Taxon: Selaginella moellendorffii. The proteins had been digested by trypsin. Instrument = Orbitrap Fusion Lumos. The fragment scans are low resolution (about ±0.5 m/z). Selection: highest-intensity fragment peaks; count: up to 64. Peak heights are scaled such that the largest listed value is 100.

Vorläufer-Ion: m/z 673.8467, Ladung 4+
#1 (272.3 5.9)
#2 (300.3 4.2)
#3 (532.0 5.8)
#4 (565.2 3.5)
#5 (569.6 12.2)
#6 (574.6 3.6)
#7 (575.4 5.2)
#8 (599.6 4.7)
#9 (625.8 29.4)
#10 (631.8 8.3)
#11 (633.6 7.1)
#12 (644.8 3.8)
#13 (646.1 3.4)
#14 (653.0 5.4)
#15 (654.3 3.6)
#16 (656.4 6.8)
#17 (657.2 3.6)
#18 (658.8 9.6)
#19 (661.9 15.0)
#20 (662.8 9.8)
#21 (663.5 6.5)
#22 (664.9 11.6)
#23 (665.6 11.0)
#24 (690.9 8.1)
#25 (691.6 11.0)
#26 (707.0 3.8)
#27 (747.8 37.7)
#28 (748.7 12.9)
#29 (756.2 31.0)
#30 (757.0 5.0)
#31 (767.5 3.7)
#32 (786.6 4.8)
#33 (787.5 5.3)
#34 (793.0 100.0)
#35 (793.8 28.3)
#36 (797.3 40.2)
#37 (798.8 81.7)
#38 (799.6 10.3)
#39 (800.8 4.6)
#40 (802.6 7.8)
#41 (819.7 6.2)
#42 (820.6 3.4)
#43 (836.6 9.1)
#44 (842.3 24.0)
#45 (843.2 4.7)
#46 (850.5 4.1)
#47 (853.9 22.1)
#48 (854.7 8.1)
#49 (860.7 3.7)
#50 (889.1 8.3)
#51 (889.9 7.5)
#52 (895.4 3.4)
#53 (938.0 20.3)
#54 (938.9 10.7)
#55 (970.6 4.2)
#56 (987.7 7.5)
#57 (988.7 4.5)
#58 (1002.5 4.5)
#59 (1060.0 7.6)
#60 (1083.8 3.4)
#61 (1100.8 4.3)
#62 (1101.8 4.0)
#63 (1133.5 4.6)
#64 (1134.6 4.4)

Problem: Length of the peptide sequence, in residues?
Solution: Length: 22 residues.

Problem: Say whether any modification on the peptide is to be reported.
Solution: No, nothing to report.

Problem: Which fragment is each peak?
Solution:
300.3 b2
569.6 y14^3+
575.4 b4
654.3 y5-NH3
690.9 y11^2+
747.8 y12^2+
756.2 y19^3+
797.3 y13^2+
798.8 y20^3+
853.9 y14^2+
889.1 y15^2+
938.0 y16^2+

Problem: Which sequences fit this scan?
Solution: WIQFDEPALVLDLESHKYDVFK, high, 99%

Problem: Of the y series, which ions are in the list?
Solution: y11, y12, y13, y14, y15, y16, y19 and y20.